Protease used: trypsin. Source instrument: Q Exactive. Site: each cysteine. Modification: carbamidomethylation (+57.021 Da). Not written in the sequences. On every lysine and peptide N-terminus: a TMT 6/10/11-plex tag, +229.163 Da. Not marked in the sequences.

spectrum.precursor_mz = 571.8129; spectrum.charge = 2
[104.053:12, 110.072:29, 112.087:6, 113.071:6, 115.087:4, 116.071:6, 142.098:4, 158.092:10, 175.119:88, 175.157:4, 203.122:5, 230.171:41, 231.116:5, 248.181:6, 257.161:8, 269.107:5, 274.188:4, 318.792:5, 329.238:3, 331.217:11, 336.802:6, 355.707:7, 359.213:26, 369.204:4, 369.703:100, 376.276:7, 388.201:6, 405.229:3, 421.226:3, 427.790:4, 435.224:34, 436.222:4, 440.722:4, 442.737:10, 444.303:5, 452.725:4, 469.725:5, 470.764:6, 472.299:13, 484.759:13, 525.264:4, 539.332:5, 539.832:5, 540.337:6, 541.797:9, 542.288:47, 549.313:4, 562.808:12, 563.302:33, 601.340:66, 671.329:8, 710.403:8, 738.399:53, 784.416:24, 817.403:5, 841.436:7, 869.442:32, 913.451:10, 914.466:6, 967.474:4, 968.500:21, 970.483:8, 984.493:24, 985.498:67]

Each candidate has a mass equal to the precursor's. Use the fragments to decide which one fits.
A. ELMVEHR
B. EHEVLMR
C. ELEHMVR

(C)
How many b and y ions does each candidate match? 7 for A, 5 for B and 15 for C.

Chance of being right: 99%
Fragment matches:
ion	m/z
y1	175.12
y2	274.19
y3	405.23
y4	542.29
y5	671.33
y6	784.42
b1	359.21
b2	472.30
b3	601.34
b4	738.40
b4++	369.70
b5	869.44
b5++	435.22
b6	968.50
b6++	484.76
y1-NH3	158.09
y2-NH3	257.16
y3-NH3	388.20
y4-NH3	525.26
a1	331.22
a2	444.30
a4	710.40
p-H2O++	562.81
p-NH3++	563.30
int. MV-CO	203.12
int. MV	231.12
int. HM	269.11
immonium M	104.05
immonium H	110.07
immonium R-NH3	112.09
tag ion	230.17